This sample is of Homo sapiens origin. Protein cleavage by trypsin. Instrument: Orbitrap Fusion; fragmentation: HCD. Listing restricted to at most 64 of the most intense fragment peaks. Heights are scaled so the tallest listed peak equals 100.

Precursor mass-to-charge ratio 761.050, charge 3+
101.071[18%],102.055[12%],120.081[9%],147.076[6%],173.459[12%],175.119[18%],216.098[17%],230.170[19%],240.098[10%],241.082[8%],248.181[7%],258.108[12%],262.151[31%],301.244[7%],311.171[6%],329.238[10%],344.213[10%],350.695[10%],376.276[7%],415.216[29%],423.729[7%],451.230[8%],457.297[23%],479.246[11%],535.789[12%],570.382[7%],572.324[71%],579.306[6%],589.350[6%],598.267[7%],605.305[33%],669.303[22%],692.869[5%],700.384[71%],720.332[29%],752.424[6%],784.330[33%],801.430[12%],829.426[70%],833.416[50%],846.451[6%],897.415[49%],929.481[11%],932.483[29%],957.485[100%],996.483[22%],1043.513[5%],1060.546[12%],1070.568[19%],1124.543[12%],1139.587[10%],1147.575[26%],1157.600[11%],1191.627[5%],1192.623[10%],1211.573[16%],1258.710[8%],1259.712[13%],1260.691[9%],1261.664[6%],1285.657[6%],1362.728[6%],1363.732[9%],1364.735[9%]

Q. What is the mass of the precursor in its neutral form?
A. 2280.128 Da, calculated as (m/z − 1.00728) × 3.

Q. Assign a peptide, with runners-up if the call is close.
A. (tmt)-NLDQEQLSQVLDAM(ox)FER
P(correct): 0.99
Competing matches: none found

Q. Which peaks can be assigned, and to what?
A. imm Q (101.07) | imm E (102.06) | imm F (120.08) | y1 (175.12) | int. SQ (216.10) | whole tag (230.17) | int. QE-18 (240.10) | int. QE (258.11) | b1 (344.21) | y3 (451.23) | b2 (457.30) | b3 (572.32) | y4 (598.27) | y5-64 (605.31) | y5 (669.30) | b4 (700.38) | y6-64 (720.33) | y6 (784.33) | a5 (801.43) | b5 (829.43) | y7-64 (833.42) | y7 (897.42) | y8-64 (932.48) | b6 (957.49) | y8 (996.48) | y9-64 (1060.55) | b7 (1070.57) | y9 (1124.54) | b8-18 (1139.59) | y10-64 (1147.58) | b8 (1157.60) | y10 (1211.57) | b9 (1285.66)

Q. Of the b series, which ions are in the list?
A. b1, b2, b3, b4, b5, b6, b7, b8 and b9.

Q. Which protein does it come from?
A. cAMP-dependent protein kinase type II-alpha regulatory subunit (PRKAR2A, P13861), residues 142 to 158.

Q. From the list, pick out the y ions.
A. y1, y3, y4, y5, y6, y7, y8, y9 and y10.

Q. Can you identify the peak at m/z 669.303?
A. The identity of the m/z 669.303 peak is y5: the last 5 residues (AMFER), charge 1+.